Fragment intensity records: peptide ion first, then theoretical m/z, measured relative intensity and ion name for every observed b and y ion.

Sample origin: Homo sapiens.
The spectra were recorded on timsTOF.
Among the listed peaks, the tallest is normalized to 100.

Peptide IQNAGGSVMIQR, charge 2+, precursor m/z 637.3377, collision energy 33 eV
242.150	39	b2
303.178	67	y2
356.193	82	b3
416.262	20	y3
427.230	35	b4
484.251	24	b5
541.273	38	b6
547.302	51	y4
646.370	36	y5
727.373	33	b8
733.403	32	y6
790.424	23	y7
847.445	100	y8
858.414	31	b9
918.483	58	y9
1032.526	93	y10
1160.584	25	y11

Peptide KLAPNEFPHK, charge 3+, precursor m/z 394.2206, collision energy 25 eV
284.172	81	y2
313.223	100	b3
381.224	66	y3
386.193	76	y6++
410.276	45	b4
524.319	70	b5
528.293	32	y4
653.362	42	b6
771.378	81	y6
868.431	50	y7
939.468	66	y8

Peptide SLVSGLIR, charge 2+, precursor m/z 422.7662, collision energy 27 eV
201.123	9	b2
300.192	8	b3
387.224	6	b4
401.287	5	y3
458.309	15	y4
545.341	100	y5
644.409	88	y6
757.493	7	y7

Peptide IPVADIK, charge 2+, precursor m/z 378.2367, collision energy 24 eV
211.144	100	b2
260.197	83	y2
310.213	87	b3
375.224	94	y3
446.261	98	y4
496.277	61	b5
545.329	66	y5
642.382	85	y6

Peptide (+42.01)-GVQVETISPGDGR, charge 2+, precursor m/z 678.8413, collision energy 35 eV
327.166	63	b3
426.235	100	b4
501.242	65	y5
555.277	59	b5
588.274	65	y6
701.358	43	y7
769.409	41	b7
802.405	25	y8
931.448	16	y9
1030.516	44	y10